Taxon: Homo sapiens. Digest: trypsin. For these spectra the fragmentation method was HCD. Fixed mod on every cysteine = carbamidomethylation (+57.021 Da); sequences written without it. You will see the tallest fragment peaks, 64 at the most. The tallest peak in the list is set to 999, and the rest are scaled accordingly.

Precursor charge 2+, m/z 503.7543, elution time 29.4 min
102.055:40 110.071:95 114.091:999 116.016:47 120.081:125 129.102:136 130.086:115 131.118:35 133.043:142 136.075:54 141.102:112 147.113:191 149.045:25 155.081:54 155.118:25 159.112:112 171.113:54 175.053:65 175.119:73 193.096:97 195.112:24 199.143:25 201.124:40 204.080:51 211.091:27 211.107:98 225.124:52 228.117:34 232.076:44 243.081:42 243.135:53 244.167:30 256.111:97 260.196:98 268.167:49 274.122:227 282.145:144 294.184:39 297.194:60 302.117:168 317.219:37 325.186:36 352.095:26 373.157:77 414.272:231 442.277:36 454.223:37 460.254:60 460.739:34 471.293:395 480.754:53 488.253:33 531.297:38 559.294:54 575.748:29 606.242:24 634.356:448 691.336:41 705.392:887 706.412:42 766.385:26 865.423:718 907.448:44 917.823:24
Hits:
1) (ac)-VCAYGPGLK - 99%
Formula: C45H71N11O13S
Theoretical neutral mass: 1005.4954 Da
Precursor error: -1.3 ppm
Explained intensity: 70%
Backbone bonds with an ion: 8 of 8
Protein match: Filamin-C (FLNC, Q14315)
Marked peaks:
114.091	a1
129.102	y1-H2O
130.086	y1-NH3
133.043	imm C(cam)
136.075	imm Y
147.113	y1
155.081	internal-GP
171.113	internal-GL
204.080	internal-CA-CO
232.076	internal-CA
260.196	y2
268.167	internal-PGL
274.122	a2
302.117	b2
317.219	y3
325.186	internal-GPGL
373.157	b3
414.272	y4
471.293	y5
634.356	y6
705.392	y7
865.423	y8